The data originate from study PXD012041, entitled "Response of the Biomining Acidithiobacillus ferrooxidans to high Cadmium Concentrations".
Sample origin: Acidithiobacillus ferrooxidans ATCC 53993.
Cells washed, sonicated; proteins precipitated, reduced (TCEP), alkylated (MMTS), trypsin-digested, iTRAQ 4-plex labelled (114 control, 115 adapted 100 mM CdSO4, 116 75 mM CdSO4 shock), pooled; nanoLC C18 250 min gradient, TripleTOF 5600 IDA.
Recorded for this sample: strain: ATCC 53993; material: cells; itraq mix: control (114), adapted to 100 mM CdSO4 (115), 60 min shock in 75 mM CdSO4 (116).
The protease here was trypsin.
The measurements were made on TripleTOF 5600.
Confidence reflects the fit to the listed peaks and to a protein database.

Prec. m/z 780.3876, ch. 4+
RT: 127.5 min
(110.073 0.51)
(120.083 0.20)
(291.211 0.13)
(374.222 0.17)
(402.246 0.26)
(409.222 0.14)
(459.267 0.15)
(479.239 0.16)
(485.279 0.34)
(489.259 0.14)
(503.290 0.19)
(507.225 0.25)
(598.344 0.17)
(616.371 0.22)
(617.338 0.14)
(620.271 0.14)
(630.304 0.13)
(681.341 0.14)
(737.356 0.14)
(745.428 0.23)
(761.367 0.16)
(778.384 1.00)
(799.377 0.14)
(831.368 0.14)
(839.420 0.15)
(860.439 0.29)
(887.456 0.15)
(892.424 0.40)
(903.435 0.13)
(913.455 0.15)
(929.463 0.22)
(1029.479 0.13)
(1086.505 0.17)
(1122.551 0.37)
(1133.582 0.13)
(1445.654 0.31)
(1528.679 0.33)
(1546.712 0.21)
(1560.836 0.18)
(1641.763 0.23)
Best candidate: [iTRAQ4plex]-GTVTLEDFDHADTLLLFGHNPGTNHPR
Confidence: near certain
Mods: an iTRAQ 4-plex tag on the N-terminus
Monoisotopic mass: 3117.5390 Da
Share of listed intensity explained: 70%
Backbone bonds with an ion: 15 of 26
Assignments: [(110.073, "imm(H)"), (120.083, "imm(F)"), (402.246, "b3"), (409.222, "y3"), (485.279, "b4-H2O"), (503.290, "b4"), (507.225, "internal PGTNH"), (616.371, "b5"), (630.304, "b10++"), (681.341, "y6"), (745.428, "b6"), (761.367, "y7-NH3"), (778.384, "y7"), (860.439, "b7"), (892.424, "y8"), (1029.479, "y9"), (1086.505, "y10"), (1122.551, "b9"), (1445.654, "b12"), (1528.679, "b13-H2O"), (1546.712, "b13"), (1641.763, "b14-H2O")]